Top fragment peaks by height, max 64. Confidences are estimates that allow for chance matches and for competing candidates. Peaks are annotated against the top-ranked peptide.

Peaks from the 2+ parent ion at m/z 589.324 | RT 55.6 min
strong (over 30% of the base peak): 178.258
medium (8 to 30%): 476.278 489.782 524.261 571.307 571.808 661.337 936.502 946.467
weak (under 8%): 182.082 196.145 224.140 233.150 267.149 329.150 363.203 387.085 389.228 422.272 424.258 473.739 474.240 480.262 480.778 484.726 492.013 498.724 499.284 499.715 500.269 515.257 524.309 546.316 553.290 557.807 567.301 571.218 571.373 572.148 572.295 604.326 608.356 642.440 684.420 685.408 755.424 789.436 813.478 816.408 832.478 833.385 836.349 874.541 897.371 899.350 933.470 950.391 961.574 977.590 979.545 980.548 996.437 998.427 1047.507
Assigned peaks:
182.082 y1
329.150 y2
661.337 y5
789.436 y6
936.502 y7
224.140 b2-H2O
684.420 b6-H2O
685.408 b6-NH3
832.478 b7-NH3
979.545 b8-NH3
489.782 b8-H2O++
480.262 int. GKFF
980.548 b8-NH3 13C
Sequence: QLFKGKFFY [very high]
PTMs: none
Formula: C61H84N12O12
Theoretical neutral mass: 1176.6332 Da
Cleavages seen: 5 of 8
Observed mass: 1176.633 Da
Residues the ladder does not order: Q1-L2, G5-F7

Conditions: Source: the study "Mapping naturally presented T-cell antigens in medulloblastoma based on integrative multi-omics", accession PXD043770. The sample was obtained from Homo sapiens. The sample: material: brain tumor tissue; clinical group: medulloblastoma; extract: HLA class I immunoprecipitation (W6/32). Keep in mind that nobody digested this sample with a protease before measuring it. Peptides were fragmented with CID and the spectra were recorded on Orbitrap Fusion Lumos.